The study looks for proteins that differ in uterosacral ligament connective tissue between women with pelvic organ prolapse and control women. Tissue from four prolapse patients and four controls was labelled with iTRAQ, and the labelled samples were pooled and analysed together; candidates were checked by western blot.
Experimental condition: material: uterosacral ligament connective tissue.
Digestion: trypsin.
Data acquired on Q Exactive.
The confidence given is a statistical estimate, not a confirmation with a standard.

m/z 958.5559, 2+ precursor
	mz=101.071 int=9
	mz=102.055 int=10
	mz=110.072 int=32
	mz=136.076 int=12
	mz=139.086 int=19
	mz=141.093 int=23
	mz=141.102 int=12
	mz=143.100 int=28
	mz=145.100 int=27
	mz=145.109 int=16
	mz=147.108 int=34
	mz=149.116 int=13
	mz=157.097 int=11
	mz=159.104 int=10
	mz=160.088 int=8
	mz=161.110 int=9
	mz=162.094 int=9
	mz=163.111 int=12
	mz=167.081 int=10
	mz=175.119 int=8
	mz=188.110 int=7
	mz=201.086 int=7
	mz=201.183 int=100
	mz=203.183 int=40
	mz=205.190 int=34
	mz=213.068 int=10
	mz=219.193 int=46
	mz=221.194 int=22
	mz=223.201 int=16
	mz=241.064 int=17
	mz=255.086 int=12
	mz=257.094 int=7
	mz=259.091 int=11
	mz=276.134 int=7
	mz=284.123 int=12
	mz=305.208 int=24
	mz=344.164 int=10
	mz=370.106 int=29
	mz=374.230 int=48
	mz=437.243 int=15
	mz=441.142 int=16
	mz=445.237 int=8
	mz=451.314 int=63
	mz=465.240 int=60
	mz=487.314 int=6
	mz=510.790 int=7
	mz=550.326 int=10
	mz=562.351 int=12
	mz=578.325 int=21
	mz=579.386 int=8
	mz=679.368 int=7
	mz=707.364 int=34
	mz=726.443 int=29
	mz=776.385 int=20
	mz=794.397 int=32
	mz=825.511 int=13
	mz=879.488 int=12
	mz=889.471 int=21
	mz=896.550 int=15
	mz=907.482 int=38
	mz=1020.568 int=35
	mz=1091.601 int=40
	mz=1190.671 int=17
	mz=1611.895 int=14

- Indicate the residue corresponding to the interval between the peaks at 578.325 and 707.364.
  Gap 129.039: glutamate (E), residue mass 129.043.

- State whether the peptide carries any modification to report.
  Yes, it carries an iTRAQ 8-plex tag on the N-terminus, carbamidomethylation on C1 and an iTRAQ 8-plex tag on K11.

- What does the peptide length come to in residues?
  The peptide has 11 residues.

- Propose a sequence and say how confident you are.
  [iTRAQ8plex]-C[Carbamidomethyl]IESLIAVFQK[iTRAQ8plex]
Probability: 0.99
Next best: none in contention

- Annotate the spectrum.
  - 101.07: Q immonium
- 102.06: E immonium
- 437.24: a1
- 451.31: y1
- 465.24: b1
- 550.33: a2
- 562.35: y2-NH3
- 578.33: b2
- 679.37: a3
- 707.36: b3
- 726.44: y3
- 776.39: b4-H2O
- 794.40: b4
- 825.51: y4
- 879.49: a5
- 889.47: b5-H2O
- 896.55: y5
- 907.48: b5
- 1020.57: b6
- 1091.60: b7
- 1190.67: b8

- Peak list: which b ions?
  b1, b2, b3, b4, b5, b6, b7 and b8.

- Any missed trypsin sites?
  It has none.